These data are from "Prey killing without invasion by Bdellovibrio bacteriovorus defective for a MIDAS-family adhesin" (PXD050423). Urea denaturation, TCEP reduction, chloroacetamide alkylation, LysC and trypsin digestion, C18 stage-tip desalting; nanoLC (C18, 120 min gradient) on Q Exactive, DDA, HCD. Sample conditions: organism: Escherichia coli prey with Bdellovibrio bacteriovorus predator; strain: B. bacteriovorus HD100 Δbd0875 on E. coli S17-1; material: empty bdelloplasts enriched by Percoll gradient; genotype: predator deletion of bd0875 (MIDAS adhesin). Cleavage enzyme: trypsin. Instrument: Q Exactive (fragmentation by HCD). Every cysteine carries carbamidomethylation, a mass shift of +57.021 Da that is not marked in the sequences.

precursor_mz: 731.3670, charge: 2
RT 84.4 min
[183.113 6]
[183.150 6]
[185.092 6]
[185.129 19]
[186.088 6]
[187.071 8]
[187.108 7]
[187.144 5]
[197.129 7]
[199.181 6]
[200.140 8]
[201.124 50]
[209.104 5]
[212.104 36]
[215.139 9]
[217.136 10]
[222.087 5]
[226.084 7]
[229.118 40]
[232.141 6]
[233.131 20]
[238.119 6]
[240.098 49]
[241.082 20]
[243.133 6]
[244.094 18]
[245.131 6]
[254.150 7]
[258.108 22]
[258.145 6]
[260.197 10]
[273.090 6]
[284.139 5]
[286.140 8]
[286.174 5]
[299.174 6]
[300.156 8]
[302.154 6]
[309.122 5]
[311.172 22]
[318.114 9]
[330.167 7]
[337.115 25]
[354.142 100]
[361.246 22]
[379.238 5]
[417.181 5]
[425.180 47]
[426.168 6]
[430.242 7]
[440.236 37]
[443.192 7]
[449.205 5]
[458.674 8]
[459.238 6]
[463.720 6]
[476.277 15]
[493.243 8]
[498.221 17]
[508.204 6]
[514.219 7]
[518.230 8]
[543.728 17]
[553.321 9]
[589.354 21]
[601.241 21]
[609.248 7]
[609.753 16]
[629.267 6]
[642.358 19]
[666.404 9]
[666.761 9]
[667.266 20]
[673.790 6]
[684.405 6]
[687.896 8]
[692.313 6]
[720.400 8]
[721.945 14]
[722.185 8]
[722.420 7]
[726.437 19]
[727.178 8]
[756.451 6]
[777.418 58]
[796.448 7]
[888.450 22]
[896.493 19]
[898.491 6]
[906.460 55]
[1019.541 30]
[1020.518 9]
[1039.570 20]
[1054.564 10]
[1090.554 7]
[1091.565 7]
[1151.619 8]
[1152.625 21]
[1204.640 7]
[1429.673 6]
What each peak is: b2-H2O 240.098 | b2-NH3 241.082 | b2 258.108 | y2 260.197 | int. NAL 299.174 | int. LEG 300.156 | int. GML 302.154 | int. EGM 318.114 | int. LDT 330.167 | b3-H2O 354.142 | y3 361.246 | int. GMLD 417.181 | b4-H2O 425.180 | b4-NH3 426.168 | b4 443.192 | y4-NH3 459.238 | y4 476.277 | y5 589.354 | y6 720.400 | y7 777.418 | y8-H2O 888.450 | y8 906.460 | y9 1019.541 | y11 1204.640
What it could be:
  EQNALEGMLDTLK (almost certain)
Modifications: none; Formula: C61H104N16O23S; Calculated monoisotopic mass: 1460.7181 Da; Precursor error: +0.9 ppm; Share of listed intensity explained: 39%; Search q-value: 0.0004; Observed mass: 1460.719 Da; Specificity: one end was not made by the enzyme